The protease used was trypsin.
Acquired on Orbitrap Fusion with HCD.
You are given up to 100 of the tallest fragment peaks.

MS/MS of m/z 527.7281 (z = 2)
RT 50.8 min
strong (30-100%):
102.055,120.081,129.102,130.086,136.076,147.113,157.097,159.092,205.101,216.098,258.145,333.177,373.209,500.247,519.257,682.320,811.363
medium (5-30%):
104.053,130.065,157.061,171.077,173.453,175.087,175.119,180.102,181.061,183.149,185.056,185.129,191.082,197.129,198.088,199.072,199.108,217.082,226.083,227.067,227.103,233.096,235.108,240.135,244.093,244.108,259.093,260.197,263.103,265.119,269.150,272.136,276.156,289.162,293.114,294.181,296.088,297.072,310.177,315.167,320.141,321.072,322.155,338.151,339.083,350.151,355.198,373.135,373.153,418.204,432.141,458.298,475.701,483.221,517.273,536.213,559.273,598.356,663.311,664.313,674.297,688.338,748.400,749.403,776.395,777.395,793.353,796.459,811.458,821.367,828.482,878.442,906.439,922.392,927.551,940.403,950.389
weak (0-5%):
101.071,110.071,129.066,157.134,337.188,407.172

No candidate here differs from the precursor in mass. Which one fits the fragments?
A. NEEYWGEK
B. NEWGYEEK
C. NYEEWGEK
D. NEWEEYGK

Answer A: NEEYWGEK. In terms of matched b and y ions, the counts are 9 for A, 5 for B, 5 for C and 4 for D.

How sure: near certain, 99%
Ions assigned: y1 at 147.113; y2 at 276.156; y3 at 333.177; y4 at 519.257; y5 at 682.320; y6 at 811.363; y7 at 940.403; b2 at 244.093; b3 at 373.135; y1-H2O at 129.102; y1-NH3 at 130.086; y2-H2O at 258.145; y3-H2O at 315.167; y5-H2O at 664.313; y6-H2O at 793.353; y7-H2O at 922.392; b2-H2O at 226.083; b2-NH3 at 227.067; a2 at 216.098; int WGE at 373.153; int YWG at 407.172; int EYWG at 536.213; imm(E) at 102.055; imm(Y) at 136.076; imm(W) at 159.092
Further peaks fit a co-eluting peptide: KVQEIPTIK [z=2] - y2 at 260.197; y4 at 458.298; b5 at 598.356; b7 at 796.459; y7 at 828.482; y8 at 927.551